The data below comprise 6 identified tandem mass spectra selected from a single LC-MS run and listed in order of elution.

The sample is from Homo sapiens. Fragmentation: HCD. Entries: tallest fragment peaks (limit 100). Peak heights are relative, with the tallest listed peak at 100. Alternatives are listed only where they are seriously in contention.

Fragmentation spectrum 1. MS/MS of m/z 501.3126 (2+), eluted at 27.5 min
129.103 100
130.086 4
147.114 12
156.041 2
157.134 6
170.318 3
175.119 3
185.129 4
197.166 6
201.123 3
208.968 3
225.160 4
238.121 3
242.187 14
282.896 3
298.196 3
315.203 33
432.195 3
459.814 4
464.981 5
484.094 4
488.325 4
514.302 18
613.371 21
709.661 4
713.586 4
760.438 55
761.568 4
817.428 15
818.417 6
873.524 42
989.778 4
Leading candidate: KLFVAQPAK (confidence 0.99)
Modified residues: none; Source protein: TBC1 domain family member 9 (TBC1D9, Q6ZT07)
Interpreted peaks: {"y1-H2O": 129.103, "y1-NH3": 130.086, "y1": 147.114, "y2-NH3": 201.123, "b2-NH3": 225.160, "b2": 242.187, "y3": 315.203, "b4": 488.325, "y5": 514.302, "y6": 613.371, "y7": 760.438, "y8": 873.524}

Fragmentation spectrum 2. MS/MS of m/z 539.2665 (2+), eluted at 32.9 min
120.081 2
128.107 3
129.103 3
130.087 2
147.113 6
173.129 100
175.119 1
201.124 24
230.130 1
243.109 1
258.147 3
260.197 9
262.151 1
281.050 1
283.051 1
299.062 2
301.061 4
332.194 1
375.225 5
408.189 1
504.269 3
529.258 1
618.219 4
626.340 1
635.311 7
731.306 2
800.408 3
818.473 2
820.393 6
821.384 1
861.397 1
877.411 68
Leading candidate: SLGGQMEDIK (confidence 0.99)
Modified residues: none; Source protein: TBC1 domain family member 9 (TBC1D9, Q6ZT07)
Interpreted peaks: {"y1-H2O": 129.103, "y1-NH3": 130.087, "y1": 147.113, "a2": 173.129, "b2": 201.124, "internal GGQ": 243.109, "b3": 258.147, "y2": 260.197, "y3": 375.225, "y4": 504.269, "y5": 635.311, "y7": 820.393, "y8": 877.411}

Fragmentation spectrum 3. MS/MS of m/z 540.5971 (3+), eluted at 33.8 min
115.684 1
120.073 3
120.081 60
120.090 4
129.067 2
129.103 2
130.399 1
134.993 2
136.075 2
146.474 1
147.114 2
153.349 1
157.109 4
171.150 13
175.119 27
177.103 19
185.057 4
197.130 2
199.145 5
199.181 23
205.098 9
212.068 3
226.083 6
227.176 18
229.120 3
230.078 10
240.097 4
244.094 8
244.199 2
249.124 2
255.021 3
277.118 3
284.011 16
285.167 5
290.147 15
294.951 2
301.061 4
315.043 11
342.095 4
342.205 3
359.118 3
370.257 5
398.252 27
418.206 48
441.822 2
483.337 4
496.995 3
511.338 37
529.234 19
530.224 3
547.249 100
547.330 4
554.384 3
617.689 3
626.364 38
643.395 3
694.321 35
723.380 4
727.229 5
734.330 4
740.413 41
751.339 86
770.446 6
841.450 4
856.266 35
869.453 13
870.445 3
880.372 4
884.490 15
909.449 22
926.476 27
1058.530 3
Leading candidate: RQLLDNEGFEQDR (confidence 0.99)
Modified residues: none; Source protein: TBC1 domain family member 9 (TBC1D9, Q6ZT07)
Interpreted peaks: {"imm. F": 120.081, "y1-H2O": 157.109, "y1": 175.119, "internal GF-CO": 177.103, "internal LL-CO": 199.181, "internal GF": 205.098, "internal NE-H2O": 226.083, "internal LL": 227.176, "internal LD": 229.120, "internal DN": 230.078, "internal NE": 244.094, "internal FE-CO": 249.124, "internal FE": 277.118, "b2": 285.167, "y2": 290.147, "internal LLD": 342.205, "internal DNE": 359.118, "a3": 370.257, "b3": 398.252, "y3": 418.206, "b4": 511.338, "y4-H2O": 529.234, "y4-NH3": 530.224, "y4": 547.249, "b5": 626.364, "y5": 694.321, "b6-NH3": 723.380, "b6": 740.413, "y6": 751.339, "a7": 841.450, "b7": 869.453, "b8-NH3": 909.449, "b8": 926.476}

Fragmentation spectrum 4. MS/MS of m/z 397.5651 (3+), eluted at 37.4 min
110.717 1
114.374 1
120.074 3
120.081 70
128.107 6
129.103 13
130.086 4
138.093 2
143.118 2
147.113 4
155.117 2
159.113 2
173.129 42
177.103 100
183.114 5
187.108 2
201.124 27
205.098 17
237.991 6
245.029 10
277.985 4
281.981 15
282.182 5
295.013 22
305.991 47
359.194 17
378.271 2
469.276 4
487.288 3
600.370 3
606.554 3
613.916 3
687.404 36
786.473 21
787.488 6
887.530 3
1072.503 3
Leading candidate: GFVTVSLKPDK (confidence 0.99)
Modified residues: none; Source protein: TBC1 domain family member 9 (TBC1D9, Q6ZT07)
Interpreted peaks: {"imm. F": 120.081, "y1-H2O": 129.103, "y1-NH3": 130.086, "y1": 147.113, "internal VS-CO": 159.113, "internal VT-CO": 173.129, "a2": 177.103, "internal VT-H2O": 183.114, "internal VS": 187.108, "internal VT": 201.124, "b2": 205.098, "y3": 359.194, "y4-H2O": 469.276, "y4": 487.288, "y5": 600.370, "y6": 687.404, "y7": 786.473, "y8": 887.530}

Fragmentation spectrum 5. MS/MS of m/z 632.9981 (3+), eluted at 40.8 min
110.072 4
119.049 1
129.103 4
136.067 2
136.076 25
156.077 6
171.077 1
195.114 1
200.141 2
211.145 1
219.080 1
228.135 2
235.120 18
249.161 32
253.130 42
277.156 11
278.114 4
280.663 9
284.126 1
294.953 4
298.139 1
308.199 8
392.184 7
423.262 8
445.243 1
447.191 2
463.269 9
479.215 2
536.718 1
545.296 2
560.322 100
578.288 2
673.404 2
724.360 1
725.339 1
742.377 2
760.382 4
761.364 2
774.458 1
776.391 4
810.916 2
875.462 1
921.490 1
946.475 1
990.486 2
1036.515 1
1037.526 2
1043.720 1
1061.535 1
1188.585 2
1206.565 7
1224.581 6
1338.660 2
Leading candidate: YLDSVTNKDSTLPPIPH (confidence 0.99)
Modified residues: none; Source protein: TBC1 domain family member 9 (TBC1D9, Q6ZT07)
Interpreted peaks: {"imm. H": 110.072, "imm. Y": 136.076, "y1": 156.077, "internal PP": 195.114, "internal LP": 211.145, "y2-H2O": 235.120, "a2": 249.161, "y2": 253.130, "b2": 277.156, "y5++": 280.663, "internal LPP": 308.199, "b3": 392.184, "y4": 463.269, "b4": 479.215, "y5": 560.322, "b5": 578.288, "y6": 673.404, "y7": 774.458, "y15++": 810.916, "b9": 1036.515, "b11-H2O": 1206.565, "b11": 1224.581}

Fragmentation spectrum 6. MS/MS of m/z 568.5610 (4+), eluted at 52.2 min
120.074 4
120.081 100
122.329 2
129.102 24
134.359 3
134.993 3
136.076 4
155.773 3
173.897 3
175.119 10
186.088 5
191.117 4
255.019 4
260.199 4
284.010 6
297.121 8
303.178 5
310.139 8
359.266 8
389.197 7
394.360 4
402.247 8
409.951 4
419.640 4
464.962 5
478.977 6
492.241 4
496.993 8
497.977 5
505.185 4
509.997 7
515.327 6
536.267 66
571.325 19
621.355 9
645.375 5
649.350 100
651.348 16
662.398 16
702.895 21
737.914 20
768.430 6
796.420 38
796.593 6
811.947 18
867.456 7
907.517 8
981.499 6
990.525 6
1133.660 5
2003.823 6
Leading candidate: RMTFLFANLKDRDFLVQR with an M+1 precursor (confidence 0.85); else another sequence or form (confidence 0.15)
Modified residues: none; Source protein: TBC1 domain family member 9 (TBC1D9, Q6ZT07)
Interpreted peaks: {"imm. F": 120.081, "y1": 175.119, "internal AN": 186.088, "y2": 303.178, "b3": 389.197, "y3": 402.247, "y4": 515.327, "b4": 536.267, "a5": 621.355, "y10++": 645.375, "b5": 649.350, "y5": 662.398, "y12++": 737.914, "b6": 796.420, "b7": 867.456, "b8": 981.499}